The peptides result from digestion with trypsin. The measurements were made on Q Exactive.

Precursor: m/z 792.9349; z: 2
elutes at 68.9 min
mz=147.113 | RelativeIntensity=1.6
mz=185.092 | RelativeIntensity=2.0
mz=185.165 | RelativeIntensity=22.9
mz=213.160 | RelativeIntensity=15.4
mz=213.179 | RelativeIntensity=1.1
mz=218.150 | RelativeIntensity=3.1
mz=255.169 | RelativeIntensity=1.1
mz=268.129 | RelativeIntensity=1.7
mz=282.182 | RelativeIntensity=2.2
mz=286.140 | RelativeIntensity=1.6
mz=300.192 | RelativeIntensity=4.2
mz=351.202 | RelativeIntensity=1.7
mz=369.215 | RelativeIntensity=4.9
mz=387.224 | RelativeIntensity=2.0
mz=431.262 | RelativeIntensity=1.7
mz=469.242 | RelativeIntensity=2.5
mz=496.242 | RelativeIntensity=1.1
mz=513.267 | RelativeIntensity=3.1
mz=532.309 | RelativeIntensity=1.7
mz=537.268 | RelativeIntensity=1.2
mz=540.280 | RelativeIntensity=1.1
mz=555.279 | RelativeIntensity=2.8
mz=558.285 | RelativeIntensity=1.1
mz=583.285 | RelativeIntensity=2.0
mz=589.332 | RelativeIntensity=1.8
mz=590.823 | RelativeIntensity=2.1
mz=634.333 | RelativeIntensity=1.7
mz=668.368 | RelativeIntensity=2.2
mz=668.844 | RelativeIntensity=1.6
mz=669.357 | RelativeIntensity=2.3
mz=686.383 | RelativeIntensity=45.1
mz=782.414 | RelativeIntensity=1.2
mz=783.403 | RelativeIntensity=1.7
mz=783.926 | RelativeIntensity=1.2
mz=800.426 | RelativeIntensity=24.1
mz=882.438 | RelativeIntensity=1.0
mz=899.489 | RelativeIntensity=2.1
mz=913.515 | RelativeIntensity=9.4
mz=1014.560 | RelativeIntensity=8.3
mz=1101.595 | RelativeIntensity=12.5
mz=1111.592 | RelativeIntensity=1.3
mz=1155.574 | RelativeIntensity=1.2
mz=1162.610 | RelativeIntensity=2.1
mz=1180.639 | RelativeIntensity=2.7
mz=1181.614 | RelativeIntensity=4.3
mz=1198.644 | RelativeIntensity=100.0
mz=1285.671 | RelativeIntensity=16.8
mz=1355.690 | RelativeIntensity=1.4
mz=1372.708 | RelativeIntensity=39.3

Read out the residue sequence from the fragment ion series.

Neutral precursor mass: 1583.855 Da, from m/z 792.9349 at charge 2+.

y ladder, starting at 19.018 for water plus a proton, read from the C-terminus:
y1 147.113: +128.095 = K
y2 218.150: +71.037 = A
y4 431.262: +213.112 = a mass that would fit G + R, or N + V
y5 532.309: +101.047 = T
y6 589.332: +57.023 = G
y7 686.383: +97.051 = P
y8 800.426: +114.043 = N
y9 913.515: +113.089 = L/I
y10 1014.560: +101.045 = T
y11 1101.595: +87.035 = S
y12 1198.644: +97.049 = P
y13 1285.671: +87.027 = S
y14 1372.708: +87.037 = S
Taking the last y ion from MH+ leaves 212.15 = a mass that would fit L/I + V

b-ion series, N-terminus onward, starting at 1.007 (a proton):
b2 213.160: +212.153 = a mass that would fit L/I + V
b3 300.192: +87.032 = S
b4 387.224: +87.032 = S
b? 899.489: +512.265 = a stretch of undetermined residues

These singly charged ions give only part of the sequence: {212.153}SSPSTLNPGT{213.112}AK. Read L as L or I.

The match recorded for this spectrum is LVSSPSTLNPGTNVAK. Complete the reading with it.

- LV: calculated 212.152, observed 212.153
- NV: calculated 213.111, observed 213.112
Total: 1583.852 Da calculated, 1583.855 Da from the precursor.

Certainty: high
Ions assigned:
y1	147.113
int(SP)	185.092
a2	185.165
b2	213.160
y2	218.150
int(PST-H2O)	268.129
b3-H2O	282.182
int(PST)	286.140
b3	300.192
b4-H2O	369.215
b4	387.224
y4	431.262
int(PGTNV)	469.242
int(PSTLN)	513.267
y5	532.309
int(PGTNVA)	540.280
y6	589.332
y12-H2O++	590.823
y13-H2O++	634.333
y7-H2O	668.368
y7-NH3	669.357
y7	686.383
y8-H2O	782.414
y8-NH3	783.403
precursor-H2O++	783.926
y8	800.426
b9	899.489
y9	913.515
y10	1014.560
y11	1101.595
y12-H2O	1180.639
y12-NH3	1181.614
y12	1198.644
y13	1285.671
y14-NH3	1355.690
y14	1372.708